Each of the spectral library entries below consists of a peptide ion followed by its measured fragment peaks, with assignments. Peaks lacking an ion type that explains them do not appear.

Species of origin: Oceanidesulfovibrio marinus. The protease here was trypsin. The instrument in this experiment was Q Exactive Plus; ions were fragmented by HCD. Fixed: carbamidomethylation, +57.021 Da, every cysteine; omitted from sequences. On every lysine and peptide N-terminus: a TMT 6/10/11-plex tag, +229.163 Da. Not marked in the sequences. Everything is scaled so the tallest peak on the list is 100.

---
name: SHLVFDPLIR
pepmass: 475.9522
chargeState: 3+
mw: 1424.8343
peak_mz: [110.071, 120.081, 175.119, 227.634, 230.170, 249.673, 284.175, 317.201, 333.709, 426.265, 454.260, 498.339, 567.344, 613.364, 666.413, 760.433, 859.504]
I: [8, 17, 15, 17, 46, 6, 31, 6, 10, 7, 89, 100, 27, 8, 6, 18, 6]
assignment: ["imm. H", "imm. F", "y1", "b2^2", "cleaved tag", "y4^2", "b3^2", "b1", "b4^2", "a2", "b2", "y4", "b3", "y5", "b4", "y6", "y7"]
Confidence: high

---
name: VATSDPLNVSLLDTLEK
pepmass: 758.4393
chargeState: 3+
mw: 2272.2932
peak_mz: [173.128, 183.149, 186.123, 201.123, 211.144, 214.118, 217.082, 230.170, 312.154, 325.186, 329.238, 330.165, 376.275, 400.275, 487.307, 501.323, 505.317, 588.353, 618.401, 703.381, 719.450, 800.436, 816.466, 834.476, 913.519, 929.550, 947.560, 1027.561, 1060.644, 1126.627, 1147.676, 1195.651, 1213.661]
I: [4, 22, 7, 9, 21, 6, 6, 16, 7, 42, 5, 5, 63, 5, 7, 5, 98, 6, 34, 100, 29, 7, 11, 50, 37, 8, 28, 23, 8, 10, 14, 10, 7]
assignment: ["SL-28 internal", "PL-28 internal", "NV-28 internal", "SL internal", "PL internal", "NV internal", "DT internal", "cleaved tag", "LDT-18 internal", "PLN internal", "b1", "LDT internal", "y1", "b2", "y2-18", "b3", "y2", "b4", "y3", "b5", "y4", "b6", "y5-18", "y5", "b7", "y6-18", "y6", "b8", "y7", "b9", "y8", "b10-18", "b10"]
Confidence: high

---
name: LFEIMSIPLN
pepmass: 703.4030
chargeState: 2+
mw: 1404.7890
peak_mz: [104.053, 120.081, 133.060, 183.149, 211.144, 229.117, 230.170, 246.144, 315.259, 325.186, 326.170, 343.196, 343.251, 439.254, 456.280, 490.321, 591.368, 619.363, 732.447, 835.497, 863.488, 922.525, 932.509, 950.519, 1035.608, 1045.593, 1063.603]
I: [6, 4, 14, 80, 96, 2, 7, 21, 2, 3, 11, 100, 8, 1, 2, 6, 2, 26, 29, 1, 23, 4, 48, 42, 5, 22, 7]
assignment: ["imm. M", "imm. F", "y1", "IP-28 internal", "IP internal", "y2-17", "cleaved tag", "y2", "a1", "y3-18", "y3-17", "y3", "b1", "y4-17", "y4", "b2", "a3", "b3", "b4", "a5", "b5", "a6", "b6-18", "b6", "a7", "b7-18", "b7"]
Confidence: high